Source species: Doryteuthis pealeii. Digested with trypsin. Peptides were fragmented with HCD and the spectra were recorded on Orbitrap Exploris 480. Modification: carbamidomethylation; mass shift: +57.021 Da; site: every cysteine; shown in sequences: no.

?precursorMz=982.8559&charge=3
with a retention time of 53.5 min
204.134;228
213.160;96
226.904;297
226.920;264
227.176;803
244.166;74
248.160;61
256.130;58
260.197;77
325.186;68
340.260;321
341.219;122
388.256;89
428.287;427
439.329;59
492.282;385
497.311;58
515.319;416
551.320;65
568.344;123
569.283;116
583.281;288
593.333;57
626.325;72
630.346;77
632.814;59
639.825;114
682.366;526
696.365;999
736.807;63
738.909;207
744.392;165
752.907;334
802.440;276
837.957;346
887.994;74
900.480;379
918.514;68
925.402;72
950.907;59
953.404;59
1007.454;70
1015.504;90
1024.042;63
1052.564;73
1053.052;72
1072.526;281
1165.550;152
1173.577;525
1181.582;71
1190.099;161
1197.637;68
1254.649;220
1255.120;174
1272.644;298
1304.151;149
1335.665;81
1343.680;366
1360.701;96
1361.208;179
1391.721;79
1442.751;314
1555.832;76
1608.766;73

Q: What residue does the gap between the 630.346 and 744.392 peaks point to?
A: They sit 114.046 apart, and that matches asparagine (N) (residue mass 114.043).

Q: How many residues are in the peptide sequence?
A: Number of residues: 28.

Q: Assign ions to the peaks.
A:
ion	m/z
y2	260.20
y4	428.29
y5	515.32
y6	630.35
y7	744.39
y9	900.48
y10	1015.50
y11	1072.53
y12	1173.58
y13	1272.64
y14	1343.68
y15	1442.75
y16	1555.83
y23^2	1190.10
y25^2	1304.15
y26^2	1360.70
b2	227.18
b3	340.26
b4	439.33
b10	1197.64
b12	1391.72
b12^2	696.37
b13^2	752.91
b14^2	802.44
b15^2	837.96
b19^2	1024.04
y5-H2O	497.31
y23-NH3^2	1181.58
b26-NH3^2	1335.67
internal IV	213.16
internal SPA	256.13
y26^2 13C	1361.21

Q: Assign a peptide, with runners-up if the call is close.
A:
1. LIIVEGCQRQGHIVAVTGDGVNDSPALK [99%]

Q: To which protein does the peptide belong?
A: Sodium/potassium-transporting ATPase subunit alpha (A4LAB2), residues 704 to 731.